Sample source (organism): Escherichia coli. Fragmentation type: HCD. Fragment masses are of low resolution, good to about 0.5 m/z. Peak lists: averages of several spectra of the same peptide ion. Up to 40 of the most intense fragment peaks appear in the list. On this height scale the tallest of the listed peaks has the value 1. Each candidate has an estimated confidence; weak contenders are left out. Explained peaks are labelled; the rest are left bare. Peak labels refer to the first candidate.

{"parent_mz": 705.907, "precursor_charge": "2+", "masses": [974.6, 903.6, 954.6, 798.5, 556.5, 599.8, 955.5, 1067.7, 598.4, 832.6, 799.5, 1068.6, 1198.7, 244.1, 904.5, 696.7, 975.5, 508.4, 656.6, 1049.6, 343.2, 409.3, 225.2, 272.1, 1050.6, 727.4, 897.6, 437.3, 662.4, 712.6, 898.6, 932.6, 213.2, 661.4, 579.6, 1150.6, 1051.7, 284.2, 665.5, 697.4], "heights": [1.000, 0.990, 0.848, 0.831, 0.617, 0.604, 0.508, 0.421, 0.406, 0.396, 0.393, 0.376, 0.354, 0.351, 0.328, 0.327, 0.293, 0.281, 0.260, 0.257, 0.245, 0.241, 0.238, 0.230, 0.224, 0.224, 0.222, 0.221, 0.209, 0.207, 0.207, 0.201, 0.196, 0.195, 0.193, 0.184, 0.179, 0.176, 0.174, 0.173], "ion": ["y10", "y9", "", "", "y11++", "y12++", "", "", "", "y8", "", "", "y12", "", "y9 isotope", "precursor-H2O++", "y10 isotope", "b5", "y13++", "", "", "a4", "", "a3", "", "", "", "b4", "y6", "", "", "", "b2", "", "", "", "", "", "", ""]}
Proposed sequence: VLSHAAGLISSSLR
Probability: 99%
Explained intensity: 47%
Cleavages seen: 7 of 13
Taxon: Escherichia coli